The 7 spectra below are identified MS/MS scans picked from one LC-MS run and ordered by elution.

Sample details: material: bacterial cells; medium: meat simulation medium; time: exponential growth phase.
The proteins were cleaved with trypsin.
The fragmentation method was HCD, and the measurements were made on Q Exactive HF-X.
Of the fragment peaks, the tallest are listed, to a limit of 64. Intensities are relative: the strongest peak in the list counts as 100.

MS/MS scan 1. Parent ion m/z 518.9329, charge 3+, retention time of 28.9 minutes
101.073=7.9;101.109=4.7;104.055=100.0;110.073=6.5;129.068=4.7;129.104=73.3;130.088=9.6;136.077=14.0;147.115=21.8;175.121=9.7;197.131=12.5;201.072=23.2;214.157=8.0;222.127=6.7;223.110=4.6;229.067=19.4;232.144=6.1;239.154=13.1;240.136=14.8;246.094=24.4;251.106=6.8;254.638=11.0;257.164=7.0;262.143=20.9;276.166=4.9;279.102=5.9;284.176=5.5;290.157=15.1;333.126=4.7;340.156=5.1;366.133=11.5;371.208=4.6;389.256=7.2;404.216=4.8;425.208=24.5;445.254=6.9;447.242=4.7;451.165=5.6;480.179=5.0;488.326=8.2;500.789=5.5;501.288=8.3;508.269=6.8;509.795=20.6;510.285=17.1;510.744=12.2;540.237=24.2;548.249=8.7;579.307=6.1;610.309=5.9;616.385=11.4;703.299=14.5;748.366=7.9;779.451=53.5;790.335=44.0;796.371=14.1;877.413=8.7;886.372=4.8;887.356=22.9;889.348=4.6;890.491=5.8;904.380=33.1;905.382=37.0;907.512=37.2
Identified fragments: 110.07 [immonium H]; 175.12 [y1]; 232.14 [y2]; 239.15 [b2-NH3]; 254.64 [b4(2+)]; 290.16 [b5(2+)]; 371.21 [b3]; 404.22 [b7(2+)]; 508.27 [b4]; 548.25 [y5]; 579.31 [b5]; 748.37 [y7]; 877.41 [y8]
Candidate: RVDHAVESLSNDGR
Confidence in the match: 90%
Mods: none
Explained intensity: 11%
Measured neutral mass: 1553.777 Da
Probably co-isolated: MNSYDYDK [z=2] - 147.12 [y1]; 246.09 [b2]; 262.14 [y2]; 333.13 [b3]; 425.21 [y3]; 540.24 [y4]; 703.30 [y5]; 790.34 [y6]; 904.38 [y7]

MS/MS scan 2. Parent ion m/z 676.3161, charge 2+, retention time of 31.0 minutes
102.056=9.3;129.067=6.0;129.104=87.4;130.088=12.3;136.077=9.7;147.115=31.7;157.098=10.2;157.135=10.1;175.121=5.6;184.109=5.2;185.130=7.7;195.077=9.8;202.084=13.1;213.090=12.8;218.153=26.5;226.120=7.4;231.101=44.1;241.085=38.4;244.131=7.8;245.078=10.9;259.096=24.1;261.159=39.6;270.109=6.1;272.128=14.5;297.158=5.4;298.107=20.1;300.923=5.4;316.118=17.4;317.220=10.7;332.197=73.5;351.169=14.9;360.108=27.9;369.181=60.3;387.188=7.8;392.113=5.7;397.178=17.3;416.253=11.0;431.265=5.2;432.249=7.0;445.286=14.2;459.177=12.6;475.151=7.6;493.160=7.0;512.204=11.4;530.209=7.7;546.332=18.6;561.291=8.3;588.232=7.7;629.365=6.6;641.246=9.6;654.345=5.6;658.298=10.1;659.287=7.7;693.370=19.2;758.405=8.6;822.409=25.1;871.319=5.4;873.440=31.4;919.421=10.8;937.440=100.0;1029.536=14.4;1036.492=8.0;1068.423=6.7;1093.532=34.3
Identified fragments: 102.06 [a1]; 129.10 [y1-H2O]; 130.09 [y1-NH3]; 147.12 [y1]; 157.10 [internal GV]; 157.14 [internal IA-CO]; 185.13 [internal IA]; 231.10 [a2]; 241.09 [b2-H2O]; 244.13 [y2-NH3]; 245.08 [internal DE]; 259.10 [b2]; 261.16 [y2]; 272.13 [internal GVD]; 298.11 [b3-H2O]; 316.12 [b3]; 332.20 [y3]; 397.18 [b4-H2O]; 445.29 [y4]; 512.20 [b5-H2O]; 546.33 [y5]; 629.37 [y6-CH4SO]; 641.25 [b6-H2O]; 693.37 [y6]; 822.41 [y7]; 873.44 [y8-CH4SO]; 919.42 [y8-H2O]; 937.44 [y8]; 1029.54 [y10-CH4SO]; 1093.53 [y10]
Candidate: EEGVDEM[Oxidation]TIANK
Confidence in the match: 99%
Mods: oxidation on M7
Explained intensity: 68%
Measured neutral mass: 1350.618 Da

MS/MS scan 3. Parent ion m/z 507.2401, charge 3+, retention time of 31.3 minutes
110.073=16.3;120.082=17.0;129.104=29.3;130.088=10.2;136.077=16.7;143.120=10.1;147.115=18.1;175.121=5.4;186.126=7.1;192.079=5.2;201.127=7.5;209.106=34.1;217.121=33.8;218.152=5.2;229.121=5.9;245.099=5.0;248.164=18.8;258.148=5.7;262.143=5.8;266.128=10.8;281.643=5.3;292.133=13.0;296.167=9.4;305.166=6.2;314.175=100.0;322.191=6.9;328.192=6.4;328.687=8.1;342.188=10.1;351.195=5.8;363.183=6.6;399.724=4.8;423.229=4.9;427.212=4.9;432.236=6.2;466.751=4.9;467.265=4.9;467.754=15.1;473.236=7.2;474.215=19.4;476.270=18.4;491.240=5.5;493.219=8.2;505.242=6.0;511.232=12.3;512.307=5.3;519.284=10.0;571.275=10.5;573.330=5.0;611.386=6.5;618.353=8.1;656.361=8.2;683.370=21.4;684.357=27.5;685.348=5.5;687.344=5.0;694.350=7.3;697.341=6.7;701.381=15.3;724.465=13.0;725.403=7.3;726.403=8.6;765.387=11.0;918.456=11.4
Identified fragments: 110.07 [immonium H]; 120.08 [immonium F]; 129.10 [y1-H2O]; 130.09 [y1-NH3]; 147.12 [y1]; 209.11 [b2]; 258.15 [y2-H2O]; 423.23 [y3]; 493.22 [b5-H2O]; 505.24 [y9(2+)]; 511.23 [b5]; 694.35 [y6]; 765.39 [y7]
Candidate: HASNTPM[Oxidation]AAEAFEK
Confidence in the match: 90%
Mods: oxidation on M7
Explained intensity: 24%
Measured neutral mass: 1518.698 Da

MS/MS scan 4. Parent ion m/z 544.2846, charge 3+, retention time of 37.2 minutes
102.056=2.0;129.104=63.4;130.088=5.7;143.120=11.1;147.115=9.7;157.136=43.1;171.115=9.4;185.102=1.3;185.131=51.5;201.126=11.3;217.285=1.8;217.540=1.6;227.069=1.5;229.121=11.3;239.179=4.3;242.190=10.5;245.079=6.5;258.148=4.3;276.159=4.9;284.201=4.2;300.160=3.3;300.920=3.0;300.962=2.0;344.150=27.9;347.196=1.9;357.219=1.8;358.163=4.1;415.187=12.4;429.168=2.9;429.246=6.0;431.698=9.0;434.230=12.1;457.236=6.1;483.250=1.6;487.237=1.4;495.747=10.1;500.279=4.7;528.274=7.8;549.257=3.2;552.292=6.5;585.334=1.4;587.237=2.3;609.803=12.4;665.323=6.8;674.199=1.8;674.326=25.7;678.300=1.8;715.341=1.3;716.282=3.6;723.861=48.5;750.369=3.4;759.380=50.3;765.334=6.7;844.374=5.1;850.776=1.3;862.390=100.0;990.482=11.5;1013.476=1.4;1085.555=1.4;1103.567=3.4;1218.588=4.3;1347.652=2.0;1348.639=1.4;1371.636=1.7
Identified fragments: 102.06 [immonium E]; 129.10 [y1-H2O]; 130.09 [y1-NH3]; 143.12 [internal AV-CO]; 147.12 [y1]; 157.14 [a2]; 171.12 [internal AV]; 185.13 [b2]; 201.13 [internal VE-CO]; 227.07 [internal ED-H2O]; 229.12 [internal VE]; 242.19 [internal LK]; 245.08 [internal ED]; 258.15 [y2-H2O]; 276.16 [y2]; 284.20 [b3]; 300.16 [internal AVE]; 344.15 [internal VED]; 347.20 [y3]; 357.22 [internal DLK]; 358.16 [internal EDL]; 415.19 [internal AVED]; 429.17 [internal PSED]; 431.70 [y8(2+)]; 434.23 [y4]; 457.24 [internal VEDL]; 487.24 [y9-NH3(2+)]; 495.75 [y9(2+)]; 500.28 [a5]; 528.27 [b5]; 549.26 [y5]; 552.29 [y10(2+)]; 587.24 [internal PSEDSA]; 609.80 [y11(2+)]; 665.32 [y12-H2O(2+)]; 674.33 [y12(2+)]; 678.30 [y6]; 715.34 [y13-NH3(2+)]; 723.86 [y13(2+)]; 750.37 [y14-H2O(2+)]; 759.38 [y14(2+)]; 765.33 [y7]; 844.37 [y8-H2O]; 862.39 [y8]; 990.48 [y9]; 1085.56 [y10-H2O]; 1103.57 [y10]; 1218.59 [y11]; 1347.65 [y12]
Candidate: IAVEDLKPSEDSAEK
Confidence in the match: 99%
Mods: none
Explained intensity: 95%
Measured neutral mass: 1629.832 Da

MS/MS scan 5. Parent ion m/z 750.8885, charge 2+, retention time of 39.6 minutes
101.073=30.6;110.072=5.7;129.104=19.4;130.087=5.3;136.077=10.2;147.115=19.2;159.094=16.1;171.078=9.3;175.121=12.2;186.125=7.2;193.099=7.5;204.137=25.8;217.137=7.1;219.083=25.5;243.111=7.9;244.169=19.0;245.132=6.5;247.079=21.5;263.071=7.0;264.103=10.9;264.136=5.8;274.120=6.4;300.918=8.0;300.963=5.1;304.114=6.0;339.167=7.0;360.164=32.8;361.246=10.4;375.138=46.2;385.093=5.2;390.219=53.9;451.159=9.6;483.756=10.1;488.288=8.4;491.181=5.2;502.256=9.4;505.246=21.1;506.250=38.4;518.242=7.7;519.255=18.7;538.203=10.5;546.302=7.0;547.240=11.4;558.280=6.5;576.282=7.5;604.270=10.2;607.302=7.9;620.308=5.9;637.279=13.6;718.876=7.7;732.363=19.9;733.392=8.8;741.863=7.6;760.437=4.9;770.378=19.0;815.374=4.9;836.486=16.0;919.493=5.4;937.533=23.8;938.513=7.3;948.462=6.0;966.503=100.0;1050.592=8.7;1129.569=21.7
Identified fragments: 129.10 [y1-H2O]; 130.09 [y1-NH3]; 147.12 [y1]; 171.08 [b2-H2O]; 304.11 [b3]; 361.25 [y3]; 451.16 [b4]; 741.86 [p-H2O(2+)]; 836.49 [y8]; 919.49 [y9-H2O]; 937.53 [y9]; 1050.59 [y10]
Candidate: STDM[Oxidation]LTSTSTVTIK
Confidence in the match: 90%
Mods: oxidation on M4
Explained intensity: 15%
Measured neutral mass: 1499.762 Da

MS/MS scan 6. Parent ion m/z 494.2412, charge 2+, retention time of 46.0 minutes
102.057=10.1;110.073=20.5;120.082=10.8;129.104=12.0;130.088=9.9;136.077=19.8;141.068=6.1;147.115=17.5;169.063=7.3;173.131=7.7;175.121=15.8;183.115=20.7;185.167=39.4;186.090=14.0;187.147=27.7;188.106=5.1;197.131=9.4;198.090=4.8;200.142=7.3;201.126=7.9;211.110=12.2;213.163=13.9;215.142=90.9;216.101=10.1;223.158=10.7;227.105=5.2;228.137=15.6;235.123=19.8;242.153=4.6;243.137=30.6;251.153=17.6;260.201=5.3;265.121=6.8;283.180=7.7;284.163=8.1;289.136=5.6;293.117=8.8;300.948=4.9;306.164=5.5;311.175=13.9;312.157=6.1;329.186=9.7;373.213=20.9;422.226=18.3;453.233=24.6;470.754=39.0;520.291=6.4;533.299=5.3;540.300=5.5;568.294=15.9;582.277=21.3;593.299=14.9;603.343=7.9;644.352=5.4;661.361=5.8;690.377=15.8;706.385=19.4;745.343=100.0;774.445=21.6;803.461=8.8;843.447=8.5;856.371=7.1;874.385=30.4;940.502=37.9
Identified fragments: 102.06 [immonium E]; 120.08 [immonium F]; 136.08 [immonium Y]; 175.12 [y1]; 215.14 [a2]; 243.14 [b2]; 289.14 [y2-NH3]; 306.16 [y2]; 453.23 [y3]; 582.28 [y4]; 745.34 [y5]; 856.37 [y6-H2O]; 874.39 [y6]
Candidate: LEYEFMR
Confidence in the match: 99%
Mods: none
Explained intensity: 36%
Measured neutral mass: 986.468 Da
Probably co-isolated: LNTIVPHIGYPEK [z=3] - 147.12 [y1]; 228.14 [b2]; 329.19 [b3]; 373.21 [y3]; 593.30 [y5]; 706.39 [y6]; 843.45 [y7]; 940.50 [y8]

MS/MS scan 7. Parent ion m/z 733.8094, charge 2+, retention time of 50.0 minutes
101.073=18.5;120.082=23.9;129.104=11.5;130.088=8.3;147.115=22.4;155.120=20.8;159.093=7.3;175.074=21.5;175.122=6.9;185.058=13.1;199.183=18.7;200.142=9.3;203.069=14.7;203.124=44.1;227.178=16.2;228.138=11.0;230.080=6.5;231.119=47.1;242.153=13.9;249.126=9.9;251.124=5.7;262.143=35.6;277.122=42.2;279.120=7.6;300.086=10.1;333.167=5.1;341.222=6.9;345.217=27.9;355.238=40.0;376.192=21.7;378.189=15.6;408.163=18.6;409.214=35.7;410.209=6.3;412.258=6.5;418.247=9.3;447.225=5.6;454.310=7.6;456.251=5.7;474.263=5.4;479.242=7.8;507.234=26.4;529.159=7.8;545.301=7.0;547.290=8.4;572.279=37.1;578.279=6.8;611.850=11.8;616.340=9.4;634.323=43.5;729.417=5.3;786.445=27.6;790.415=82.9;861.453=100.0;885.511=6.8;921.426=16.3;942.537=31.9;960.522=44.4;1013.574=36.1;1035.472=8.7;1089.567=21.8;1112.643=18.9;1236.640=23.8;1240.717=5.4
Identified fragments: 120.08 [immonium F]; 129.10 [y1-H2O]; 130.09 [y1-NH3]; 147.12 [y1]; 159.09 [immonium W]; 175.07 [a2]; 185.06 [b2-H2O]; 203.07 [b2]; 262.14 [y2]; 300.09 [b3-H2O]; 409.21 [y3]; 529.16 [b5-NH3]; 572.28 [y4]; 921.43 [y6]; 1035.47 [y7]
Candidate: DSDNNWYYFDK
Confidence in the match: 99%
Mods: none
Explained intensity: 22%
Measured neutral mass: 1465.604 Da
Probably co-isolated: VMFEVAGVSEATAR [z=2] - 175.12 [y1]; 231.12 [b2]; 378.19 [b3]; 418.25 [y4]; 507.23 [b4]; 547.29 [y5]; 634.32 [y6]; 790.42 [y8]; 861.45 [y9]; 960.52 [y10]; 1089.57 [y11]; 1236.64 [y12]